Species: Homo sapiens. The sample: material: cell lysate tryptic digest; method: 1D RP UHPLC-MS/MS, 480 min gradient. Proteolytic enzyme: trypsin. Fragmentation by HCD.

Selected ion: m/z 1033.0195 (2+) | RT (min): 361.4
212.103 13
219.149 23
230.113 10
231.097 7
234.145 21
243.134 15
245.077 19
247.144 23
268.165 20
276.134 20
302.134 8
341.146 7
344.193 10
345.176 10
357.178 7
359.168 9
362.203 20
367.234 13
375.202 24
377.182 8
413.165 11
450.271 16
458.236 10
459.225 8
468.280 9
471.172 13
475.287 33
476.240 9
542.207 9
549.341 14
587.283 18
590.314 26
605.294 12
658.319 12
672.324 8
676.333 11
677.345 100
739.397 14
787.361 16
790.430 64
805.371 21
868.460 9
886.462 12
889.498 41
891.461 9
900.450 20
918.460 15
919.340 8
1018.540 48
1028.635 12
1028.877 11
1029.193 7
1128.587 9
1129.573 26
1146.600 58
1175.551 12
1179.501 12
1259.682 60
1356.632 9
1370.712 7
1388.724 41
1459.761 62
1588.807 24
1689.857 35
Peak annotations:
677.345	y6
790.430	y7
1459.761	y13
1259.682	y11
1146.600	y10
1018.540	y9
1388.724	y12
889.498	y8
1689.857	y15
475.287	y4
1129.573	y10-NH3
590.314	y5
375.202	b3
1588.807	y14
247.144	b2
219.149	a2
234.145	y2
805.371	b7
276.134	int FQ
900.450	b8-H2O
362.203	y3
587.283	b5-H2O
787.361	b7-H2O
918.460	b8
243.134	int EL
212.103	int QT-H2O
605.294	b5
1175.551	b10
658.319	b6-H2O
676.333	b6
230.113	int QT
345.176	y3-NH3
344.193	y3-H2O
458.236	b4-H2O
1128.587	y10-H2O
302.134	int TEA
377.182	int FQT
459.225	b4-NH3
1370.712	y12-H2O
357.178	int QEV
231.097	int TE
Candidate: VFQTEAELQEVISDLQSK picked at isotope +1
P(correct): 90%
Close rivals: none close
Formula: C90H146N22O33 | Calculated monoisotopic mass: 2063.0423 Da | Backbone bonds with an ion: 15 of 17 | Protein: DNA repair protein RAD50 (RAD50, Q92878) | Order taken from the database: V1-F2, S17-K18